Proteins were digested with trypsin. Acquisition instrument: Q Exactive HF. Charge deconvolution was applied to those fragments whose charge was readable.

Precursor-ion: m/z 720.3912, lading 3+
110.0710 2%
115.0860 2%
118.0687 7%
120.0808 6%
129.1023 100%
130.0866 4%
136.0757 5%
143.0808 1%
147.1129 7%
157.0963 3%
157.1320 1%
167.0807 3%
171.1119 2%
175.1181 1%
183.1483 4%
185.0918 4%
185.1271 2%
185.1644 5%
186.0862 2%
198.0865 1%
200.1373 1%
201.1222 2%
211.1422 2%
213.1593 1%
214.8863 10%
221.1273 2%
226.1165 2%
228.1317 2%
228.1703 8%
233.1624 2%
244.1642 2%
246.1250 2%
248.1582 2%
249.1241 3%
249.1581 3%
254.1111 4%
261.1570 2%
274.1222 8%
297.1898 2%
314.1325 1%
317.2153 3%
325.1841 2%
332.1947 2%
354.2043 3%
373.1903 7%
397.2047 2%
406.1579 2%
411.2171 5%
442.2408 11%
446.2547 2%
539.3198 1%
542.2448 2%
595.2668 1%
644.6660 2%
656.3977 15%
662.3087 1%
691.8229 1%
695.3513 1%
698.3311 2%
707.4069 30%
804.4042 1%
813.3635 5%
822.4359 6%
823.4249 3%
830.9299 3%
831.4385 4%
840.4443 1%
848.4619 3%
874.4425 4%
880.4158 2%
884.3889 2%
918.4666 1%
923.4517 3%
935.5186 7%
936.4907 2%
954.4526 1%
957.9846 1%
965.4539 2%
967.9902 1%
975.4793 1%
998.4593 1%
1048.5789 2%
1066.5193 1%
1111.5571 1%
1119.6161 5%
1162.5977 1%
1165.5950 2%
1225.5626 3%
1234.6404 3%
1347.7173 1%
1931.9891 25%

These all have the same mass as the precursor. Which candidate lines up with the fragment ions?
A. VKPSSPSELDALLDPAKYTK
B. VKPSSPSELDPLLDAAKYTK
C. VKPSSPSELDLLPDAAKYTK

Best fit: A
How many b and y ions does each candidate match? 13 for A, 8 for B and 8 for C.

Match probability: 99%
Interpreted peaks: y1-H2O at 129.1023, y6 at 707.4069, y18 at 1931.9891, b2 at 228.1703, y8 at 935.5186, y1 at 147.1129, y7 at 822.4359, immonium Y at 136.0757, y3 at 411.2171, y16²⁺ at 874.4425, y15²⁺ 13C at 831.4385, y1-NH3 at 130.0866, y15²⁺ at 830.9299, y6²⁺ at 354.2043, y2 at 248.1582, y4-H2O²⁺ at 261.1570, internal-PAK at 297.1898, internal-LDPA at 397.2047, internal-PSELD at 542.2448, y18³⁺ at 644.6660, b2-NH3 at 211.1422, internal-PSE at 314.1325, b11 at 1111.5571, y18-NH3²⁺ at 957.9846, y4 at 539.3198